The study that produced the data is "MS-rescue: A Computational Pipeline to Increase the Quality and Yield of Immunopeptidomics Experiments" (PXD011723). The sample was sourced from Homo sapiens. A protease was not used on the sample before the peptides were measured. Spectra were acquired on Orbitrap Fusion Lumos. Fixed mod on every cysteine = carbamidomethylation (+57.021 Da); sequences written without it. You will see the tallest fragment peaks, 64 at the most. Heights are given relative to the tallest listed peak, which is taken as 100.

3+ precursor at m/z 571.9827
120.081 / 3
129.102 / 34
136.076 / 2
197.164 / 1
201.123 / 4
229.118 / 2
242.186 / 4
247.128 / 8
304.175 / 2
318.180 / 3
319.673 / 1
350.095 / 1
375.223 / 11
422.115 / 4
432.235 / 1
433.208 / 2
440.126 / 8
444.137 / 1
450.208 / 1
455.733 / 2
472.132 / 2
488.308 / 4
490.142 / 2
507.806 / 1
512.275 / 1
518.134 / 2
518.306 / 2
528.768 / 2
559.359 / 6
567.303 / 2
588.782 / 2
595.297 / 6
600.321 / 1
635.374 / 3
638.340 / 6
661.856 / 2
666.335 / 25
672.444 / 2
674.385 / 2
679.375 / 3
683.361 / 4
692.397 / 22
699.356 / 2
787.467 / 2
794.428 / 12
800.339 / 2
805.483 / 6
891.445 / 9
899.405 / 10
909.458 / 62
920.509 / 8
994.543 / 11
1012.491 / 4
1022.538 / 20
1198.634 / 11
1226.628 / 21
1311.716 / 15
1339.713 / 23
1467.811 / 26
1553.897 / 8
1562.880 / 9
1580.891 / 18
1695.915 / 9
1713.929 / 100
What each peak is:
mz,ion
247.13,y2 +LD
375.22,y3 +K
488.31,y4 +I
635.37,y5 +F
692.40,y6 +G
805.48,y7 +I
920.51,y8 +D
304.18,b2 +FR
432.24,b3 +Q
595.30,b4 +Y
666.34,b5 +A
794.43,b6 +K
909.46,b7 +D
1022.54,b8 +I
1226.63,b10 +GF
1339.71,b11 +I
1467.81,b12 +K
1580.89,b13 +L
229.12,y2-H2O
674.39,y6-H2O
787.47,y7-H2O
891.45,b7-H2O
1562.88,b13-H2O
567.30,a4
638.34,a5
994.54,a8
1198.63,a10
1311.72,a11
1713.93,precursor
242.19,int. IK
318.18,int. IGF
433.21,int. DIGF
120.08,immonium F
136.08,immonium Y
Ranking:
1) FRQYAKDIGFIKLD	0.99
Modifications: none
Monoisotopic mass: 1712.9250 Da
Mass error: +0.7 ppm
Cleavages seen: 12 of 13
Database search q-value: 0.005
Protein match: Small ribosomal subunit protein uS14 (RPS29, P62273)
Position in protein: 43-56
Order taken from the database: F1-R2